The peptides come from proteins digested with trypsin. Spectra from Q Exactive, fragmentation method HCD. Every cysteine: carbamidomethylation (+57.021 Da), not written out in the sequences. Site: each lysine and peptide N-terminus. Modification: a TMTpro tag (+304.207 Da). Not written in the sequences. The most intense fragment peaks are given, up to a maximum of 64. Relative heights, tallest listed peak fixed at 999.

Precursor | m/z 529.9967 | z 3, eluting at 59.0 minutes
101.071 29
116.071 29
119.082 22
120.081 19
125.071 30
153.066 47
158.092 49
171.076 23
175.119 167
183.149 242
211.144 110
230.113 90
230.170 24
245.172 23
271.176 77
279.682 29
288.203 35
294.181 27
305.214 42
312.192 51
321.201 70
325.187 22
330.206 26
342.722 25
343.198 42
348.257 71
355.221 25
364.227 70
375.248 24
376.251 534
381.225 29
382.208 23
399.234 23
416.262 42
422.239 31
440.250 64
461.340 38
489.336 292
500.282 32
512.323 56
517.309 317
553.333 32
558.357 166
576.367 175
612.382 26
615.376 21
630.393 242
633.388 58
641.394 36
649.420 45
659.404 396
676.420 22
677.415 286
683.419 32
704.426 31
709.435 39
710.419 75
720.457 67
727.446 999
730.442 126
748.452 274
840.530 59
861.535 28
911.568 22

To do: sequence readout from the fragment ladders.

With m/z 529.9967 and charge 3+, the precursor has a neutral mass of 1586.968 Da.

From the C-terminus, the y series, with water plus one proton (19.018) as its origin:
y1 175.119: +156.101 = R
y2 288.203: +113.084 = L/I
y3 416.262: +128.059 = Q
y4 517.309: +101.047 = T
y5 630.393: +113.084 = L/I
y6 727.446: +97.053 = P
y7 840.530: +113.084 = L/I
y8 911.568: +71.038 = A
From: last y ion; to: whole peptide (MH+); difference: 676.41 = a gap of unknown composition

The b series goes from the N-terminus, and its starting value is a proton (1.007):
b1 376.251: +375.244 = A with the terminal +304.21
b2 489.336: +113.085 = L/I
b3 576.367: +87.031 = S
b4 677.415: +101.048 = T
b5 748.452: +71.037 = A
b6 861.535: +113.083 = L/I

The peptide matched here is AISTALPLTQLR; its mass is calculated as 1586.968 Da. The mass differences alone cannot distinguish L from I.

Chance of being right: 99%
Peak assignments: 101.071 -> Imm-Q, 158.092 -> y1-NH3, 175.119 -> y1, 183.149 -> internal LP-CO, 211.144 -> internal LP, 230.113 -> internal TQ, 271.176 -> y2-NH3, 288.203 -> y2, 294.181 -> internal PLT-H2O, 305.214 -> whole tag, 312.192 -> internal PLT, 325.187 -> internal LTQ-H2O, 343.198 -> internal LTQ, 348.257 -> a1, 355.221 -> y6-H2O^2, 364.227 -> y6^2, 376.251 -> b1, 399.234 -> y3-NH3, 416.262 -> y3, 440.250 -> internal PLTQ, 461.340 -> a2, 489.336 -> b2, 500.282 -> y4-NH3, 517.309 -> y4, 553.333 -> internal PLTQL, 558.357 -> b3-H2O, 576.367 -> b3, 612.382 -> y5-H2O, 630.393 -> y5, 649.420 -> a4, 659.404 -> b4-H2O, 677.415 -> b4, 709.435 -> y6-H2O, 710.419 -> y6-NH3, 720.457 -> a5, 727.446 -> y6, 730.442 -> b5-H2O, 748.452 -> b5, 840.530 -> y7, 861.535 -> b6, 911.568 -> y8